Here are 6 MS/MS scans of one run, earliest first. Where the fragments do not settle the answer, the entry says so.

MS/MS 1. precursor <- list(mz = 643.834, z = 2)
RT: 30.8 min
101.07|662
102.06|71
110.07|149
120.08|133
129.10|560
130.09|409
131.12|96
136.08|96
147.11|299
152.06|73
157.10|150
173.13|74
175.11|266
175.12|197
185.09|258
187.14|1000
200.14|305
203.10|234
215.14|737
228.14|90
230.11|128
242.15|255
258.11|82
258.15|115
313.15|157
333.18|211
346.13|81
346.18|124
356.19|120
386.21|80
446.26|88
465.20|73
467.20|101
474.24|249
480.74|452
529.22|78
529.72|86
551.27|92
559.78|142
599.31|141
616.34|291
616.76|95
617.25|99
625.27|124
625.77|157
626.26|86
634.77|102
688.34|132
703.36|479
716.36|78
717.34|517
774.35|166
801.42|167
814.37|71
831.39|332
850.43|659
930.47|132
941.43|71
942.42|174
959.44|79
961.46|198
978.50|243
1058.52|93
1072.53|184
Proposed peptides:
* TIIQNPTDQ[Deamidated]QK - 45%
* TIIQNPTDQQ[Deamidated]K - 45%
Positional isomers that this scan does not fully resolve.
Source protein: Proliferation-associated protein 2G4 (PA2G4, Q9UQ80)
Assigned peaks under the best match:
y1 147.11
y6 717.34
y7 831.39
y8 959.44
y9 1072.53
b2 215.14
y1-H2O 129.10
y1-NH3 130.09
y2-NH3 258.15
y3-H2O 386.21
y8-H2O 941.43
y8-NH3 942.42
a2 187.14
internal NPT 313.15
internal IQN 356.19
imm Q 101.07

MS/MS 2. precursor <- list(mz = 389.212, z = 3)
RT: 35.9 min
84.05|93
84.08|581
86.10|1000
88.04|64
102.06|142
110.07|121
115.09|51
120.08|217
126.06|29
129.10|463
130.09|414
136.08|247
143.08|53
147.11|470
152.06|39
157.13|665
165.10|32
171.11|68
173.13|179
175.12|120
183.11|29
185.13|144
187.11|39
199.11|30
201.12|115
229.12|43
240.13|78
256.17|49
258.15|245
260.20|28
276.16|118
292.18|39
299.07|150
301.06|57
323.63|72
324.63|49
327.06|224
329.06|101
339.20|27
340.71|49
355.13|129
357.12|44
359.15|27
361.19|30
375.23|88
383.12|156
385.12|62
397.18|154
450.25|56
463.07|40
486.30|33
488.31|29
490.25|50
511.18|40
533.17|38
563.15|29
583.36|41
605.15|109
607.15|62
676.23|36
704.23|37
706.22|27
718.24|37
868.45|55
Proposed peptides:
* PTVNEHDLLK - 85%
Source protein: Vacuolar protein sorting-associated protein 4B (VPS4B, O75351)
Order not fixed by the main ion series: P1-T2, N4-H6
Assigned peaks:
y1 147.11
y2 260.20
y4 488.31
y7 868.45
b2 199.11
b7++ 397.18
y1-H2O 129.10
y1-NH3 130.09
a2 171.11
imm E-H2O 84.05
imm K-NH3 84.08
imm L/I 86.10
imm D 88.04
imm E 102.06
imm H 110.07

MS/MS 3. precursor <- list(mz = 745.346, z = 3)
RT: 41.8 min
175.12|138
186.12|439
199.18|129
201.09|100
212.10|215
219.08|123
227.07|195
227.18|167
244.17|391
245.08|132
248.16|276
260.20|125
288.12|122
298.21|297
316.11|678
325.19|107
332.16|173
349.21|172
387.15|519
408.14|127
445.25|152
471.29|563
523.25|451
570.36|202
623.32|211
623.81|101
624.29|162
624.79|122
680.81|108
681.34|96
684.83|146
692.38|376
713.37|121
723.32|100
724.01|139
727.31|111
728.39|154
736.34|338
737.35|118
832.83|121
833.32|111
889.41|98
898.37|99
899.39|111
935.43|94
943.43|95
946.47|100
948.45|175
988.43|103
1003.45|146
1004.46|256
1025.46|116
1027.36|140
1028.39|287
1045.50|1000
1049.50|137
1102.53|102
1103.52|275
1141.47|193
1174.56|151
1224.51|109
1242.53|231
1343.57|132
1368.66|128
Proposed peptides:
* [Carbamidomethyl]-KYEDIC[Carbamidomethyl]PSTHNM[Oxidation]DVPNIK - 40%
Assigned peaks:
y2 260.20
y4 471.29
y5 570.36
y8 946.47
y12 1368.66
y12++ 684.83
y16++ 943.43
b1 186.12
b13++ 832.83
b2-NH3 332.16
prec-CH4SO+++ 724.01

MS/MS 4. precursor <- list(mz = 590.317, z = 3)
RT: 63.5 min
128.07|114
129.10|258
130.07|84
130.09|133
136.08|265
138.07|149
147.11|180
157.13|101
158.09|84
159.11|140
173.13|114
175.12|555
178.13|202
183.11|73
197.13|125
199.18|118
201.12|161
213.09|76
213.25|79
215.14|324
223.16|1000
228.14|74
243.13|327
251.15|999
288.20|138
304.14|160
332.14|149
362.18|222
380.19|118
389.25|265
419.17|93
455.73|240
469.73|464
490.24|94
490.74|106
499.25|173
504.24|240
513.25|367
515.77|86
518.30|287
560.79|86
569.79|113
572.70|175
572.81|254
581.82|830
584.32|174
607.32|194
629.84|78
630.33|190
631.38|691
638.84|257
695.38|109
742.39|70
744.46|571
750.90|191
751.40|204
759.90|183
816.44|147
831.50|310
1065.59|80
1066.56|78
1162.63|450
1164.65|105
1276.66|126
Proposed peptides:
* HLEINPD[Dehydrated]HSIIETLR - 85%
Source protein: Heat shock protein HSP 90-alpha (HSP90AA1, P07900)
Order not fixed by the main ion series: P6-H8
Assigned peaks:
y1 175.12
y2 288.20
y3 389.25
y4 518.30
y5 631.38
y6 744.46
y7 831.50
y10 1162.63
y10++ 581.82
y11 1276.66
y11++ 638.84
y12++ 695.38
y13++ 759.90
y14++ 816.44
b2 251.15
b3 380.19
b5 607.32
b8++ 469.73
b9++ 513.25
b10++ 569.79
y1-NH3 158.09
y10-H2O++ 572.81
y11-H2O++ 629.84
y11-NH3++ 630.33
y13-H2O++ 750.90
b3-H2O 362.18
b9-H2O++ 504.24
b10-H2O++ 560.79
a2 223.16
prec-H2O+++ 584.32
internal SI-CO 173.13
internal SI-H2O 183.11
internal TL-H2O 197.13
internal SI 201.12
internal TL 215.14
internal IN 228.14
internal LE 243.13
internal PD[Dehydrated]H 332.14
y13-H2O++ M+1 751.40

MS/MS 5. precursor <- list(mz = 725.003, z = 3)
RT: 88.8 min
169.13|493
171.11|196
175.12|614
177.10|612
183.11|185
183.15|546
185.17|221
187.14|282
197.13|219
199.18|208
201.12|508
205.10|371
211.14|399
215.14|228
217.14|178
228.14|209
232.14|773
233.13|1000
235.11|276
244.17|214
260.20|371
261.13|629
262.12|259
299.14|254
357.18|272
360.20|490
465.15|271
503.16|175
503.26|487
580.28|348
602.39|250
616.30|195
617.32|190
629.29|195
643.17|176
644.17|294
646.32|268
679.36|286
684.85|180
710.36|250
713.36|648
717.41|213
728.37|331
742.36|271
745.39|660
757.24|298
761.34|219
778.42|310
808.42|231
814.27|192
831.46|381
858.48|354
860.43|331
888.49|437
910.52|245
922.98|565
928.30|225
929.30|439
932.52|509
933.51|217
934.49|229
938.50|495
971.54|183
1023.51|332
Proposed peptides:
* M[Oxidation]LVDDIGDVTITNDGATILK plus an iron(III) ion in place of three protons (+52.911 Da), site not determined - 90%
Source protein: T-complex protein 1 subunit alpha (TCP1, P17987)
Assigned peaks:
y2 260.20
y3++ 187.14
y6 602.39
y7 717.41
y8 831.46
y9 932.52
b2 261.13
b3 360.20
b5 643.17
b8 928.30
b2-CH4SO 197.13
a2 233.13

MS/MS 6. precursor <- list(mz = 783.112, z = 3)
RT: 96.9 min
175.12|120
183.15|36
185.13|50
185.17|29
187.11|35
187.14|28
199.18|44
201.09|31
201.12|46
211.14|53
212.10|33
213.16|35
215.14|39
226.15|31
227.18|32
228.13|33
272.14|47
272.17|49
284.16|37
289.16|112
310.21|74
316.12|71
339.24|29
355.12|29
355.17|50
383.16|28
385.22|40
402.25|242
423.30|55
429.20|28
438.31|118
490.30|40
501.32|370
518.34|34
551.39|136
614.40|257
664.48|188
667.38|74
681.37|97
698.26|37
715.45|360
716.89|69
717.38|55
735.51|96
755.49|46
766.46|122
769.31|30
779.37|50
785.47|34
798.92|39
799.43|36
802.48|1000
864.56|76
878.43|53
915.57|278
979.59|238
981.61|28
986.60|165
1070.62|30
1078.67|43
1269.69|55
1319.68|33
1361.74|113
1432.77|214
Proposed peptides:
* KPLVIIAEDVD[Dehydrated]GEALSTLVLNR - 70%
* KPLVIIAEDVDGE[Dehydrated]ALSTLVLNR - 15%
Positional isomers that this scan does not fully resolve.
Source protein: 60 kDa heat shock protein, mitochondrial (HSPD1, P10809)
Assigned peaks under the best match:
y1 175.12
y2 289.16
y3 402.25
y4 501.32
y5 614.40
y6 715.45
y7 802.48
y8 915.57
y9 986.60
y12 1269.69
b2 226.15
b3 339.24
b4 438.31
b5 551.39
b6 664.48
b7 735.51
b8 864.56
b9 979.59
b9++ 490.30
b13 1361.74
b13++ 681.37
b14 1432.77
b14++ 716.89
y2-NH3 272.14
y3-NH3 385.22
b4-NH3++ 211.14
internal IA 185.13
internal LV-CO 185.17
internal TL-CO 187.14
internal II-CO 199.18
internal AE 201.09
internal LS 201.12
internal LV 213.16
internal TL 215.14
internal II 227.18
internal LN 228.13
internal PLV 310.21
internal AED 316.12
internal VD[Dehydrated]GE 383.16
internal PLVI 423.30
internal IAED 429.20

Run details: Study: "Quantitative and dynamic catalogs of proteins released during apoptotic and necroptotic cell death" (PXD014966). The sample was taken from Homo sapiens. Sample details: time: 1 h; method: label-free. Digestion protease: trypsin. Spectra were acquired by HCD fragmentation.